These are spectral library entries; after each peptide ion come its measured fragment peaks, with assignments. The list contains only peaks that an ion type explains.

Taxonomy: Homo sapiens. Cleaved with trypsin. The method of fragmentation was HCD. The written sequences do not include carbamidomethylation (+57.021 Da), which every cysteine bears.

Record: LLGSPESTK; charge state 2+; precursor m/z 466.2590
70.066 44 immonium P
74.061 9 immonium T
84.045 14 immonium E-H2O
84.082 43 immonium K-NH3
86.097 100 immonium L/I
102.056 19 immonium E
129.103 25 y(1)-H2O
130.087 14 y(1)-NH3
147.113 22 y(1)
199.181 33 a(2)
227.176 7 b(2)
335.192 4 y(3)
561.291 10 y(5)
705.346 19 y(7)
Estimated probability: 95%

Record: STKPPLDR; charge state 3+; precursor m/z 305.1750
70.066 100 immonium P
84.082 37 immonium K-NH3
86.097 35 immonium L/I
88.040 5 immonium D
112.087 3 immonium R-NH3
158.093 4 y(1)-NH3
161.093 9 a(2)
175.120 39 y(1)
189.088 4 b(2)
195.113 3 PP internal
212.140 4 TK-H2O internal
230.150 6 TK internal
250.645 9 y(4)++
273.120 4 y(2)-NH3
290.147 26 y(2)
299.172 49 y(5)++
317.184 4 b(3)
363.219 4 y(6)++
396.223 5 b(4)-H2O
403.231 17 y(3)
414.236 10 b(4)
500.284 30 y(4)
579.325 4 y(5)-H2O
597.337 39 y(5)
Estimated probability: 99%

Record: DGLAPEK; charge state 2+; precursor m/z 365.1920
70.066 57 immonium P
84.045 17 immonium E-H2O
84.082 56 immonium K-NH3
86.097 100 immonium L/I
88.040 14 a(1)
102.056 19 immonium E
129.103 31 y(1)-H2O
130.087 20 y(1)-NH3
145.061 9 a(2)
147.113 51 y(1)
173.057 6 b(2)
258.146 7 a(3)
276.158 7 y(2)
286.142 8 b(3)
373.210 27 y(3)
444.247 23 y(4)
Estimated probability: 98%

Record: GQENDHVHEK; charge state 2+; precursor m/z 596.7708
84.046 8 immonium E-H2O
84.082 44 immonium K-NH3
101.108 9 immonium K
102.056 8 immonium E
110.072 32 immonium H
129.103 39 y(1)-H2O
130.087 25 y(1)-NH3
147.113 46 y(1)
158.093 9 a(2)
169.062 68 b(2)-NH3
186.088 100 b(2)
209.140 19 HV-CO internal
237.136 17 HV internal
258.145 43 y(2)-H2O
267.110 23 HE internal
276.155 36 y(2)
298.105 16 b(3)-NH3
315.131 16 b(3)
413.214 65 y(3)
459.195 14 b(8)++
495.227 18 y(8)-H2O++
495.723 11 y(8)-NH3++
504.234 14 y(8)++
512.283 17 y(4)
523.719 9 b(9)++
559.750 29 y(9)-NH3++
587.765 22 prec-H2O++
588.260 39 prec-NH3++
649.345 27 y(5)
681.263 13 b(6)
764.365 21 y(6)
780.328 23 b(7)
861.379 10 y(7)-NH3
878.415 37 y(7)
917.390 16 b(8)
989.442 16 y(8)-H2O
1007.454 46 y(8)
1046.427 10 b(9)
Estimated probability: 99%